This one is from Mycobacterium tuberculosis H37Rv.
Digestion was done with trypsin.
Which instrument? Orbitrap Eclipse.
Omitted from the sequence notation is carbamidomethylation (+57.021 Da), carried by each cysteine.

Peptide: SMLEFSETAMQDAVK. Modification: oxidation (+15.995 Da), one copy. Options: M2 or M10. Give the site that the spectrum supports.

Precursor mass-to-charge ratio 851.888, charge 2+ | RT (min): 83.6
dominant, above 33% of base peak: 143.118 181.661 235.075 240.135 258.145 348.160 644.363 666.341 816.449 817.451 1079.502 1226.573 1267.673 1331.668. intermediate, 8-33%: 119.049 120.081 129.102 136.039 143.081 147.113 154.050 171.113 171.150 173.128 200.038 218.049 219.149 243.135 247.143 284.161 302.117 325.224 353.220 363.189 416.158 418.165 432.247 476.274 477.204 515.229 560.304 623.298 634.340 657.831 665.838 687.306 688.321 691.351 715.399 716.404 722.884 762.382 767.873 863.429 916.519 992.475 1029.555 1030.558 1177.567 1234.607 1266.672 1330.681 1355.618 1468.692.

Looking at b2 at 235.075, y10 at 1079.502 and y11 at 1226.573, the match is with M2, not with M10. Site = M2; peptide = SM[+15.9949]LEFSETAMQDAVK.

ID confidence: 0.99
Labelled peaks: 120.081 imm F; 129.102 y1-H2O; 147.113 y1; 235.075 b2; 284.161 b3-CH4SO; 348.160 b3; 432.247 y4; 477.204 b4; 560.304 y5; 691.351 y6; 762.382 y7; 863.429 y8; 992.475 y9; 1079.502 y10; 1226.573 y11; 1355.618 y12; 1468.692 y13
Likely interfering peptide: GISLPGM[+15.9949]NVTAPALSEK (2+, m/z 850.95): 171.113 b2; 258.145 b3; 363.189 y3; 476.274 y4; 644.363 y6; 715.399 y7; 816.449 y8; 1029.555 y10